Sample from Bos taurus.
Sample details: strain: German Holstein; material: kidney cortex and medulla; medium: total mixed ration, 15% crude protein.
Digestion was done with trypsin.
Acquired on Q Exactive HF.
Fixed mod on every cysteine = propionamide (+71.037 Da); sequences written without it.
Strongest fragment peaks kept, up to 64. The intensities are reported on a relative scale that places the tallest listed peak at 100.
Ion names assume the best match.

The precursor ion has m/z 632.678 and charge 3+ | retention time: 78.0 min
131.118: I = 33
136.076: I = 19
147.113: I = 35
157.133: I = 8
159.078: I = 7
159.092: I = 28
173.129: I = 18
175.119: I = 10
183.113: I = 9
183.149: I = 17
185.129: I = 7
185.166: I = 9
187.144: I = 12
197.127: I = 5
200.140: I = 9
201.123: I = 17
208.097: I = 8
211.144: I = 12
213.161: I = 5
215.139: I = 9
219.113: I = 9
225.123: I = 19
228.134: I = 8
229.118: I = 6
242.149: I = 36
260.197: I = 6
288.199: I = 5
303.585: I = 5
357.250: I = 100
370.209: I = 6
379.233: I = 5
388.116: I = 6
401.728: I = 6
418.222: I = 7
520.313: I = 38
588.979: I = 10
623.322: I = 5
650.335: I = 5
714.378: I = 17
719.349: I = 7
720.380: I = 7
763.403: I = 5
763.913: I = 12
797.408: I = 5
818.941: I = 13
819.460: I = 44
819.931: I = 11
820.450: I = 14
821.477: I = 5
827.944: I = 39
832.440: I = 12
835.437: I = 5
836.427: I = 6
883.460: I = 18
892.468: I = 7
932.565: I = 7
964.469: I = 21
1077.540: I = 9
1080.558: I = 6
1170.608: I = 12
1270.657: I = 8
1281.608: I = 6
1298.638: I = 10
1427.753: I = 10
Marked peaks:
147.113  y1 +K
260.197  y2 +I
357.250  y3 +P
520.313  y4 +Y
932.565  y7 +LWI
1170.608  y9 +SE[+21.9819]
1427.753  y12 +GTV
714.378  y12++
763.913  y13++ +V
827.944  y14++ +Q
242.149  b2 +LQ
370.209  b3 +Q
964.469  b9
401.728  y6-NH3++
818.941  y14-H2O++
883.460  y15-NH3++
225.123  b2-NH3
159.078  GT internal
173.129  TV-CO internal
183.113  TV-H2O internal
183.149  PI-CO internal
200.140  QV-CO internal
201.123  TV internal
211.144  PI internal
228.134  QV internal
136.076  immonium Y
159.092  immonium W
Top candidate: LQQVGTVSELWIYPIK plus a sodium ion in place of a proton (+21.982 Da), site not determined
Confidence: very likely
Precursor neutral mass: 1895.012 Da